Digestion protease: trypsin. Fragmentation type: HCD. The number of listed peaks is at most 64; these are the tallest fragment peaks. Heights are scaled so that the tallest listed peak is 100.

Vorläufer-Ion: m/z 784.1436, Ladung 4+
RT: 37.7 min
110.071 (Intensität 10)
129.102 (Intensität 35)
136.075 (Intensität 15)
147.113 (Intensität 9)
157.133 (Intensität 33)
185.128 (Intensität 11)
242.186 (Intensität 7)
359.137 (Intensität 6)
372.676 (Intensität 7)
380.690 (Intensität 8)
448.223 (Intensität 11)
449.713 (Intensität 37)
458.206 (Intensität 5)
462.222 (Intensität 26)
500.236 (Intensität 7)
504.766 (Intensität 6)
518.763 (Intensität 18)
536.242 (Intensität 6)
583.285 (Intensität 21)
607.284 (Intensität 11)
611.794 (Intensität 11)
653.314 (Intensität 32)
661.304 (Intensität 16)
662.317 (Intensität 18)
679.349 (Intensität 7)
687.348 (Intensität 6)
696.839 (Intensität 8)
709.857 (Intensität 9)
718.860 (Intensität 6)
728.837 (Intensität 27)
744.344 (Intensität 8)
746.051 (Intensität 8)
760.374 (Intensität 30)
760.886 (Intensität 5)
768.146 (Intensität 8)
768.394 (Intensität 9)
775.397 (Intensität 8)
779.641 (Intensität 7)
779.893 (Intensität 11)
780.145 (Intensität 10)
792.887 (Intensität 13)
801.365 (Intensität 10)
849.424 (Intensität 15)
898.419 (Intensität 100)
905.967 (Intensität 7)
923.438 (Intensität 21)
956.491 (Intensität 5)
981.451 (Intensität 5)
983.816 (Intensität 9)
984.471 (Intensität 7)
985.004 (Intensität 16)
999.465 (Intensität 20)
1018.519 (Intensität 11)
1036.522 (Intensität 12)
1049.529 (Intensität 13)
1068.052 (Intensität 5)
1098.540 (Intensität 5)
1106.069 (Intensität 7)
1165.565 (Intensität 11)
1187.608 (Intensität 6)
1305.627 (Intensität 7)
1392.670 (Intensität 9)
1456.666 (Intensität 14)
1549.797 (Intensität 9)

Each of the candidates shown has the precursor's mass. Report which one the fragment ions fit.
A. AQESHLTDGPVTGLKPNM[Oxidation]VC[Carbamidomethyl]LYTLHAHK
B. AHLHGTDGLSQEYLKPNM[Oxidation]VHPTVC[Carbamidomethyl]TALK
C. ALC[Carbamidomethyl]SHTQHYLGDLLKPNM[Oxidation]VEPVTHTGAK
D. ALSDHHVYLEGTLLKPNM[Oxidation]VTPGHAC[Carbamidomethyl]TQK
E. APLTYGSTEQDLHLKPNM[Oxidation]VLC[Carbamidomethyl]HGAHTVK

ALSDHHVYLEGTLLKPNM[Oxidation]VTPGHAC[Carbamidomethyl]TQK (D).

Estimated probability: 99%
Annotation: immonium H at 110.071, y1-18 at 129.102, immonium Y at 136.075, y1 at 147.113, a2 at 157.133, b2 at 185.128, internal LK at 242.186, internal PNM[Oxidation] at 359.137, y6^2+ at 372.676, b7^2+ at 380.690, y8^2+ at 449.713, internal PNM[Oxidation]V at 458.206, b8^2+ at 462.222, y9^2+ at 500.236, b9^2+ at 518.763, b10^2+ at 583.285, y5 at 607.284, b11^2+ at 611.794, b12-18^2+ at 653.314, b6 at 661.304, b12^2+ at 662.317, b18^3+ at 679.349, y13-64^2+ at 696.839, b13-18^2+ at 709.857, b13^2+ at 718.860, y13^2+ at 728.837, y6 at 744.344, b20^3+ at 746.051, b7 at 760.374, y14-64^2+ at 760.886, parent-64^4+ at 768.146, parent-64^4+ M+1 at 768.394, b14^2+ at 775.397, parent-18^4+ at 779.641, parent-17^4+ at 779.893, parent-17^4+ M+1 at 780.145, y14^2+ at 792.887, y7 at 801.365, y15^2+ at 849.424, y8 at 898.419, y16^2+ at 905.967, b8 at 923.438, y17^2+ at 956.491, y9-18 at 981.451, y26^3+ at 983.816, y18^2+ at 985.004, y9 at 999.465, b18^2+ at 1018.519, b9 at 1036.522, y19^2+ at 1049.529, b19^2+ at 1068.052, y10 at 1098.540, y20^2+ at 1106.069, b10 at 1165.565, y21^2+ at 1187.608, b12-18 at 1305.627, y13-64 at 1392.670, y13 at 1456.666, b14 at 1549.797